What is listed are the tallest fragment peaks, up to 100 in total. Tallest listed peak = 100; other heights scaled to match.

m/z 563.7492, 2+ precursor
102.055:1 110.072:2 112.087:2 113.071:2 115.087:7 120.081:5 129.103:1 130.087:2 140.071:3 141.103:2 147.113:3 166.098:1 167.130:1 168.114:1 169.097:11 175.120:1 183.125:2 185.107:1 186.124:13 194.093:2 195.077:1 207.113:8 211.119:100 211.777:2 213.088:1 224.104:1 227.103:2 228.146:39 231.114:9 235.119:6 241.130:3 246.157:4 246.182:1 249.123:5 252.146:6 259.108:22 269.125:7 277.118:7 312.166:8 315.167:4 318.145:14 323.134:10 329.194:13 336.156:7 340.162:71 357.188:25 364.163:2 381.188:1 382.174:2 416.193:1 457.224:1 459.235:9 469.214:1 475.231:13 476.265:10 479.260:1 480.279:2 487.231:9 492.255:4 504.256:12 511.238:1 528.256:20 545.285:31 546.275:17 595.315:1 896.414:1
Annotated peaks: y1 = 147.113; y2 = 246.182; y4 = 480.279; y5 = 595.315; y8 = 896.414; y1-H2O = 129.103; y1-NH3 = 130.087; b2-H2O = 213.088; a1 = 102.055
ID: ETDDADYAVK [fairly confident, 90%]
Mass error: +1.1 ppm; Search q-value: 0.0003; Protein match: Regulatory protein RapC (rapC, P94415); Residues: 295-304; Organism: Bacillus subtilis; Residues the ladder does not order: E1-T2, D3-A5, Y7-A8

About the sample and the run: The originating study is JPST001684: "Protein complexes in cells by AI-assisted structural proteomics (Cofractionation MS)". The sample was obtained from Bacillus subtilis subsp. subtilis str. 168. The sample: strain: 168. Protease for the digest: trypsin. Data were collected on Q Exactive.